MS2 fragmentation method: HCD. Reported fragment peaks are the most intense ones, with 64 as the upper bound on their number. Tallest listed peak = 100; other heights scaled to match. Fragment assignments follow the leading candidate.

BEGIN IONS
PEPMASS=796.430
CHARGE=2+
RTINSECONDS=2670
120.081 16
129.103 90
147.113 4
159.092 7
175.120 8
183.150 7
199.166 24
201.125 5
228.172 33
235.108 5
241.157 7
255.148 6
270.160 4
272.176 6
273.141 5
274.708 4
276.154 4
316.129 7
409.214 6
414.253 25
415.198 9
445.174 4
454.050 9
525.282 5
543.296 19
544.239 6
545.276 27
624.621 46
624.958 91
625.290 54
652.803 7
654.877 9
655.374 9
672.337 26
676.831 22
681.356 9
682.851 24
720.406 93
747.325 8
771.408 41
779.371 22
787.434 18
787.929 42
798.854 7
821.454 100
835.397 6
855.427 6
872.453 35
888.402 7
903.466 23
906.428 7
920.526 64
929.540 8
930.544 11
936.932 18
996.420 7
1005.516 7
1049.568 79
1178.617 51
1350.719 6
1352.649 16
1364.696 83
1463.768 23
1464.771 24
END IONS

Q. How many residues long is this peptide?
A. Length: 13 residues.

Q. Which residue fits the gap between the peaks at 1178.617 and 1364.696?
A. A residue mass of 186.079, that of tryptophan (W), matches the observed gap of 186.079.

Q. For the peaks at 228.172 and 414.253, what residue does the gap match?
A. Gap of 186.081 observed, consistent with residue mass 186.079 for tryptophan (W).

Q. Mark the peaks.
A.
ion	m/z
y1 +R	175.120
y3 +FS	409.214
y6 +PLT	720.406
y7 +T	821.454
y8 +V	920.526
y9 +E	1049.568
y9^2+	525.282
y10 +E	1178.617
y11 +W	1364.696
y11^2+	682.851
y12 +V	1463.768
b2 +KV	228.172
b3 +W	414.253
b4 +E	543.296
b5 +E	672.337
b6 +V	771.408
b7 +T	872.453
b7-NH3	855.427
parent-H2O^2+	787.434
parent-NH3^2+	787.929
internal VT	201.125
internal FS	235.108
internal WE	316.129
internal VWE	415.198
internal WEE	445.174
Imm-F	120.081
Imm-W	159.092
y12 isotope	1464.771

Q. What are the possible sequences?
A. KVWEEVTPLTFSR
Est. probability: 99%

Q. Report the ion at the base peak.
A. The peak at m/z 821.454 is y7: the last 7 residues (TPLTFSR), charge 1+.